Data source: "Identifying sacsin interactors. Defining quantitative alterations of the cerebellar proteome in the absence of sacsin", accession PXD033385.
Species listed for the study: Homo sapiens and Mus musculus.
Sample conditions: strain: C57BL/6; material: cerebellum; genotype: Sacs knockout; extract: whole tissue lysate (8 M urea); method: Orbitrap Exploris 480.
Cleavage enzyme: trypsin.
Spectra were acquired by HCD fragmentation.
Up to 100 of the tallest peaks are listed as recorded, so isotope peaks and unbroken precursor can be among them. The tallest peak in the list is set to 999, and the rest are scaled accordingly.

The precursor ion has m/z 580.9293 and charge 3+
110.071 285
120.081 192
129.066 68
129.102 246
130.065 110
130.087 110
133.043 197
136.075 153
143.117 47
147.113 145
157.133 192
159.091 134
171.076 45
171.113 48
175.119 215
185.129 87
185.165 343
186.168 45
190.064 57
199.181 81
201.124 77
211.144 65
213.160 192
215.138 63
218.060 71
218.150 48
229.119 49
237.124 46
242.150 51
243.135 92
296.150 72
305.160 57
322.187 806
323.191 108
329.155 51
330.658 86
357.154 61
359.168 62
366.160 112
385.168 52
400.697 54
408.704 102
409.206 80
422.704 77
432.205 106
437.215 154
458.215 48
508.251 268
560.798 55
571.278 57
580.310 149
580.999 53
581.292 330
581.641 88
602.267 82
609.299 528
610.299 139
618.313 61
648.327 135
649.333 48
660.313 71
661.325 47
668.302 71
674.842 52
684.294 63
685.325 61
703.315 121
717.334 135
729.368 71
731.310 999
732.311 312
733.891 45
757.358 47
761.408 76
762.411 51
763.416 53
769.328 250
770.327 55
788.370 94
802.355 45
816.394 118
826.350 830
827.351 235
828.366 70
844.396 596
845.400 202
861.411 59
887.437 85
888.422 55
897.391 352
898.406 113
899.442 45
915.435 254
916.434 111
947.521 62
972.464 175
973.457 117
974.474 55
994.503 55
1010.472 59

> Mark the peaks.
y1+ (175.119) | y2+ (322.187) | y3+ (437.215) | y4+ (508.251) | y5+ (609.299) | y6+ (769.328) | y6++ (385.168) | y7+ (826.350) | y8+ (897.391) | y9+ (1010.472) | b3+ (329.155) | b5+ (602.267) | b6+ (731.310) | b6++ (366.160) | b7+ (844.396) | b7++ (422.704) | b8+ (915.435) | b8++ (458.215) | y2-NH3+ (305.160) | y5-H2O++ (296.150) | b6-H2O++ (357.154) | b8-NH3+ (898.406) | a6+ (703.315) | a7+ (816.394) | a8+ (887.437) | internal AG (129.066) | internal LA-CO (157.133) | internal LA (185.129) | internal GC[Carbamidomethyl]-CO (190.064) | internal EL-CO (215.138) | internal GC[Carbamidomethyl] (218.060) | internal LAG (242.150) | internal EL (243.135) | F immonium (120.081) | C(cam) immonium (133.043) | W immonium (159.091) | y2+ isotope (323.191) | y5+ isotope (610.299) | b6+ isotope (732.311) | y6+ isotope (770.327) | y7+ isotope (827.351) | b7+ isotope (845.400) | b8+ isotope (916.434)

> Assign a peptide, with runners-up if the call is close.
DGRWSELAGC[Carbamidomethyl]TADFR
Assignment confidence: 0.99